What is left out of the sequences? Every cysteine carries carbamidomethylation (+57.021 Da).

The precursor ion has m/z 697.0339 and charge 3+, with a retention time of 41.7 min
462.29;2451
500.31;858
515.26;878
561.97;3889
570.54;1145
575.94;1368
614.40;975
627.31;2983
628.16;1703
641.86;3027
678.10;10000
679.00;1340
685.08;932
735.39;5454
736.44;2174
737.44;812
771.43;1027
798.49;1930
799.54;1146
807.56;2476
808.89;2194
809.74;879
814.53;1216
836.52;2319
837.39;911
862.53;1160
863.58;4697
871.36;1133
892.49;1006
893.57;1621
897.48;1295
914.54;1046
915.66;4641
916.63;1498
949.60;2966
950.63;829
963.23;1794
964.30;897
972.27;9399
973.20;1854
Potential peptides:
- DQDGVVAIVGSVLTGESMAIK 0.99
PTMs: none | Elemental formula: C89H153N23O32S | Error: +1.2 ppm | Explained intensity: 62% | Bond coverage: 10 of 20 | Residues the ladder does not order: D1-V5, A7-I8, G10-V12, G15-S17, M18-A19
Annotation: 678.10 = b14++; 972.27 = b20++; 735.39 = y7+; 915.66 = b19++; 561.97 = b12-H2O++; 627.31 = b13++; 949.60 = y9+; 462.29 = y4+; 836.52 = y8+; 736.44 = y7+ M+1; 798.49 = b8+; 897.48 = b9+; 814.53 = b17++; 799.54 = b8+ M+1; 614.40 = b6+; 837.39 = y8+ M+1; 515.26 = b5+; 950.63 = y9+ M+1

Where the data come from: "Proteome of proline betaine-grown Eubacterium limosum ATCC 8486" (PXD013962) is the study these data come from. The sample was sourced from Eubacterium limosum. Cleaved with trypsin. MS used: Orbitrap Fusion. Expect fragment mass errors of up to 0.5 m/z.